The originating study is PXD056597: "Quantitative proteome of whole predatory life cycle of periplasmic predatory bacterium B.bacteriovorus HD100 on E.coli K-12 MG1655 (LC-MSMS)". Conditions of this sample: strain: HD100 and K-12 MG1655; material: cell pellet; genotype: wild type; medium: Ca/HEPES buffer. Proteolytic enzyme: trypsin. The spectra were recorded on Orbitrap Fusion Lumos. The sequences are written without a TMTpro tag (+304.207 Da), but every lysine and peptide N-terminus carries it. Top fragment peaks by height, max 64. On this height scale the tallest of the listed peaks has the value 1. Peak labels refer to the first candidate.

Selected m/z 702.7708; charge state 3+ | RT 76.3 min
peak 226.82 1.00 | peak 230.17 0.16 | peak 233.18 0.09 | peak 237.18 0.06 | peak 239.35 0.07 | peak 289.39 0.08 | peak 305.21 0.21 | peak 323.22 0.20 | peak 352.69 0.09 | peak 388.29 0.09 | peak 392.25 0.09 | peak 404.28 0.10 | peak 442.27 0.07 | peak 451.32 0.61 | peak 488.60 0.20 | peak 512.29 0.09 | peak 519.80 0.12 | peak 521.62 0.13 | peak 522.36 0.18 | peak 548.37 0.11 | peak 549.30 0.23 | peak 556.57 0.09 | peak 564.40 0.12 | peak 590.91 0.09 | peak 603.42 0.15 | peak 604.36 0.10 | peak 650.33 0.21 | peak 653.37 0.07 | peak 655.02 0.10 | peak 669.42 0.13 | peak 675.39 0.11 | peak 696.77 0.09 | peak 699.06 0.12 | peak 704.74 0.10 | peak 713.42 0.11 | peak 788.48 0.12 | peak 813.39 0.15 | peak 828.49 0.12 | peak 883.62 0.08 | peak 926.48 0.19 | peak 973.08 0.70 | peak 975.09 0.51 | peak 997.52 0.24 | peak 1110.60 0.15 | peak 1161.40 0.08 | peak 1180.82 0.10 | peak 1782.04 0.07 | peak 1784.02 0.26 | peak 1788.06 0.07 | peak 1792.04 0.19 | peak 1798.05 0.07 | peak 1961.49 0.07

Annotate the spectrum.
451.32 = y1 +K, 883.62 = y2 +K, 1180.82 = y5 +AIL, 590.91 = y5(2+), 392.25 = b1 +S, 650.33 = b3 +EE, 813.39 = b4 +Y, 926.48 = b5 +L, 997.52 = b6 +A, 1110.60 = b7 +I, 828.49 = b9(2+) +LK, 696.77 = prec-18(3+), 305.21 = tag ion

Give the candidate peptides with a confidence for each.
SEEYLAILKK (prob. 0.99)

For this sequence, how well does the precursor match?
Error in ppm: -0.6 (calculated m/z 702.7712).

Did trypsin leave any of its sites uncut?
1, C-terminal to K9.

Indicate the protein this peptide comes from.
Putative disulphide-isomerase (Bd1341, Q6MNB8), residues 316 to 325.